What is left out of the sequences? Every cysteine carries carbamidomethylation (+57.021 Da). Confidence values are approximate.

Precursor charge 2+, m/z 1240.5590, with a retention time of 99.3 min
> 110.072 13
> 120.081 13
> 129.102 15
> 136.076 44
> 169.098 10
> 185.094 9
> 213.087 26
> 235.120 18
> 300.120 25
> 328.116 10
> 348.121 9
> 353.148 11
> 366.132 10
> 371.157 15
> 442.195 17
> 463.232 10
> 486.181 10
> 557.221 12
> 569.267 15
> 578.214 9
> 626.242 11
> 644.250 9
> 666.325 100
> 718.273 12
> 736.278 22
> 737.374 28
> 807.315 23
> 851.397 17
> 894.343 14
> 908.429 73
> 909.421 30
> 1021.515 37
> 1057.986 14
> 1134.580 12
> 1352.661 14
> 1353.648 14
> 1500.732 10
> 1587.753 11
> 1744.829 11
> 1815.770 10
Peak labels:
| m/z | ion |
|---|---|
| 569.267 | y5+ |
| 666.325 | y6+ |
| 851.397 | y8+ |
| 908.429 | y9+ |
| 1021.515 | y10+ |
| 1134.580 | y11+ |
| 1352.661 | y13+ |
| 1744.829 | y17+ |
| 1057.986 | y21++ |
| 366.132 | b3+ |
| 578.214 | b5+ |
| 736.278 | b7+ |
| 807.315 | b8+ |
| 894.343 | b9+ |
| 348.121 | b3-H2O+ |
| 718.273 | b7-H2O+ |
| 169.098 | int AP |
| 185.094 | int DP-CO |
| 213.087 | int DP |
| 235.120 | int PH |
| 300.120 | int SDP |
| 328.116 | int DPD |
| 371.157 | int PDSA |
| 442.195 | int PDSAA |
| 463.232 | int PHLD |
| 110.072 | imm(H) |
| 120.081 | imm(F) |
| 136.076 | imm(Y) |
Candidate: YSDPDSAASSFSMLLGNAPHLDGQ - very strong
PTMs: none; Elemental formula: C106H158N28O39S; Intensity explained: 78%; Precursor neutral mass: 2479.103 Da; Termini: one end was not made by the enzyme

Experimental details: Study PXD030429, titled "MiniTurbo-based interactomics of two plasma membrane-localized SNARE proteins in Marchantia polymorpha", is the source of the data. Sample: Marchantia polymorpha. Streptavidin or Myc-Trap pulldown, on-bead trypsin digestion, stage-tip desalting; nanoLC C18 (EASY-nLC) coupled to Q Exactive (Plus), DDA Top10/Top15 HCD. Protein cleavage by trypsin. Spectra were recorded on Q Exactive using HCD fragmentation.